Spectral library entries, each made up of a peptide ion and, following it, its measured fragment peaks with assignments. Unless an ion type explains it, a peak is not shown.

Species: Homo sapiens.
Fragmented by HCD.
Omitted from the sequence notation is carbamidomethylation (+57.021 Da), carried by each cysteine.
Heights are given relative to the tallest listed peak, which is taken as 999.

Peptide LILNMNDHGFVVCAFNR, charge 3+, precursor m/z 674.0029
104.053, 44 (immonium M)
110.072, 457 (immonium H)
120.081, 771 (immonium F)
175.119, 60 (y1+)
191.118, 260 (int(AF-CO))
199.181, 999 (a2+)
219.113, 285 (int(AF))
227.175, 315 (b2+)
228.134, 113 (int(LN))
507.264, 127 (y4+)
667.297, 234 (y5+)
718.324, 56 (y12++)
766.361, 162 (y6+)
783.845, 155 (y13++)
832.354, 51 (y14-NH3++)
840.869, 199 (y14++)
865.426, 162 (y7+)
888.900, 143 (y15-NH3++)
897.414, 714 (y15++)
953.963, 48 (y16++)
1012.492, 123 (y8+)
1069.516, 213 (y9+)
Est. probability: 99%

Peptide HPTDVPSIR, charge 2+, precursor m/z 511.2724
110.071, 527 (immonium H)
158.092, 23 (y1-NH3+)
171.112, 56 (int(PT-CO))
175.118, 109 (y1+)
199.107, 51 (int(PT))
235.118, 999 (b2+)
314.133, 81 (int(PTD))
413.200, 45 (int(PTDV))
433.180, 26 (b4-H2O+)
433.735, 20 (y8-H2O++)
442.743, 286 (y8++)
451.190, 27 (b4+)
455.260, 83 (y4-NH3+)
472.285, 262 (y4+)
502.267, 549 (parent-H2O++)
532.245, 10 (b5-H2O+)
571.353, 619 (y5+)
686.379, 257 (y6+)
716.330, 19 (b7-H2O+)
769.416, 282 (y7-H2O+)
787.426, 368 (y7+)
866.470, 61 (y8-H2O+)
867.459, 27 (y8-NH3+)
884.478, 593 (y8+)
Est. probability: 99%

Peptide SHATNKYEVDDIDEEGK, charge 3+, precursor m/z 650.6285
110.072, 101 (immonium H)
129.102, 247 (y1-H2O+)
130.086, 27 (y1-NH3+)
136.076, 246 (immonium Y)
147.113, 69 (y1+)
167.093, 80 (y3++)
186.124, 82 (y2-H2O+)
197.103, 103 (a2+)
204.134, 274 (y2+)
207.088, 80 (b2-H2O+)
225.098, 999 (b2+)
243.145, 68 (int(NK))
245.077, 60 (int(DE))
265.118, 40 (int(YE-CO))
278.123, 77 (b3-H2O+)
293.113, 89 (int(YE))
296.135, 231 (b3+)
315.167, 156 (y3-H2O+)
333.176, 133 (y3+)
344.144, 27 (int(EVD))
392.691, 62 (b7-H2O++)
397.179, 33 (b4+)
444.207, 126 (y4-H2O+)
462.218, 180 (y4+)
466.217, 72 (b8++)
507.253, 25 (int(TNKY))
511.226, 35 (b5+)
515.753, 37 (b9++)
573.264, 71 (b10++)
577.246, 195 (y5+)
621.618, 35 (y16+++)
630.783, 28 (b11++)
631.280, 32 (b11++ 13C)
639.321, 71 (b6+)
690.333, 282 (y6+)
720.325, 30 (y12++)
805.354, 170 (y7+)
863.393, 68 (y15++)
920.386, 363 (y8+)
931.428, 40 (b8+)
1019.453, 268 (y9+)
1130.496, 38 (y10-H2O+)
1148.488, 138 (y10+)
1311.561, 131 (y11+)
Est. probability: 99%

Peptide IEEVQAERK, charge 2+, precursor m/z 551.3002
129.102, 60 (y1-H2O+)
147.113, 50 (y1+)
215.139, 704 (a2+)
231.099, 43 (int(EE-CO))
241.082, 35 (int(EE-H2O))
243.134, 731 (b2+)
259.093, 62 (int(EE))
303.213, 158 (y2+)
365.712, 63 (y6++)
372.177, 441 (b3+)
421.229, 122 (y7-H2O++)
430.236, 134 (y7++)
432.256, 50 (y3+)
485.753, 157 (y8-H2O++)
494.758, 287 (y8++)
542.291, 47 (parent-H2O++)
631.353, 639 (y5+)
730.420, 569 (y6+)
841.449, 44 (y7-H2O+)
859.463, 999 (y7+)
970.497, 45 (y8-H2O+)
988.507, 424 (y8+)
Est. probability: 99%

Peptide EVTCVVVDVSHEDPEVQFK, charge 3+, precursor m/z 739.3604
120.081, 42 (immonium F)
129.103, 40 (y1-H2O+)
133.043, 112 (immonium C(cam))
147.113, 64 (y1+)
201.124, 806 (a2+)
211.108, 106 (b2-H2O+)
229.118, 272 (b2+)
232.112, 90 (int(CV-CO))
234.091, 58 (int(TC-CO))
260.106, 51 (int(CV))
262.086, 278 (int(TC))
294.182, 171 (y2+)
312.156, 215 (b3-H2O+)
314.171, 51 (int(VVD))
330.167, 66 (b3+)
359.176, 62 (int(CVV))
361.154, 116 (int(VTC))
405.213, 35 (y3-NH3+)
422.240, 110 (y3+)
460.221, 81 (int(VTCV))
472.186, 119 (b4-H2O+)
521.307, 49 (y4+)
564.769, 122 (y9++)
571.255, 68 (b5-H2O+)
608.287, 165 (y10++)
657.819, 157 (y11++)
715.336, 303 (y12++)
733.348, 54 (parent-H2O+++)
747.404, 465 (y6+)
764.869, 571 (y13++)
814.403, 999 (y14++)
862.433, 88 (y7+)
863.938, 549 (y15++)
943.952, 344 (y16++)
991.475, 116 (y8+)
994.475, 531 (y17++)
1128.531, 104 (y9+)
1215.564, 132 (y10+)
1429.655, 61 (y12+)
Est. probability: 99%